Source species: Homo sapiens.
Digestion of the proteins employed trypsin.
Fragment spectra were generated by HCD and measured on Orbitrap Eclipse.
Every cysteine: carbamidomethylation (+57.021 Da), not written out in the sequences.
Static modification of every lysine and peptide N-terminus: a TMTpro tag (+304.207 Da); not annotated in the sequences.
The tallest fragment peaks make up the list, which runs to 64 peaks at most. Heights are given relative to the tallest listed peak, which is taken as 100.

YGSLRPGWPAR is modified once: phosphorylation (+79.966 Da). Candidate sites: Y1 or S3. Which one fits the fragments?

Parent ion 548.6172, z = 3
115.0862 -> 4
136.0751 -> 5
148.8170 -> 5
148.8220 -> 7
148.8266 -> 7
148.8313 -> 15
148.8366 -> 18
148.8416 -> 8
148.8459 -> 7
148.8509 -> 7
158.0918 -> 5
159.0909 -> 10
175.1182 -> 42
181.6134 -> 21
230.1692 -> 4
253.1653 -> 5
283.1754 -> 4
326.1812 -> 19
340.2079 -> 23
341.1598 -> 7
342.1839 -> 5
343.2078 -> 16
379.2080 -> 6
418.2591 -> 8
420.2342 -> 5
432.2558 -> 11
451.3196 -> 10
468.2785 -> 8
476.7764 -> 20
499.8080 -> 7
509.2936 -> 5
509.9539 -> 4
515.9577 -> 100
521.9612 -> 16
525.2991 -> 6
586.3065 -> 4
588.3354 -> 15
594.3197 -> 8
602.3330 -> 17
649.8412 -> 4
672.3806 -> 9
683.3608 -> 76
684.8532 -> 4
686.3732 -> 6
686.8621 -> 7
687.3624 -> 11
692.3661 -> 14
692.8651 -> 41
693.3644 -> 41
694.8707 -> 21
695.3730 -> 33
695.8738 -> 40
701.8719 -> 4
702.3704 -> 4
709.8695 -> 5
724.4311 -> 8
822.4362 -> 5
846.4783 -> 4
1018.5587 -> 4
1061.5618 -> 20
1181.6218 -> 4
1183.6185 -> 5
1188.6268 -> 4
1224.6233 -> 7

Site: S3. Peptide: YGS[Phospho]LRPGWPAR. The evidence from b_1 at 468.2785 and b_2 at 525.2991 fits S3 and not Y1.

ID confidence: near certain, 99%
Fragment annotation: 136.0751: Imm-Y, 158.0918: y_1-NH3, 159.0909: Imm-W, 175.1182: y_1, 326.1812: y_3-NH3, 341.1598: PGW internal, 342.1839: y_6²⁺, 343.2078: y_3, 420.2342: y_7²⁺, 432.2558: b_5-H3PO4²⁺, 468.2785: b_1, 476.7764: y_8²⁺, 509.2936: b_7-H3PO4²⁺, 515.9577: precursor-H3PO4³⁺, 525.2991: b_2, 586.3065: y_5, 594.3197: b_3-H3PO4, 602.3330: b_8-H3PO4²⁺, 683.3608: y_6, 686.3732: b_10-H3PO4²⁺, 822.4362: y_7-NH3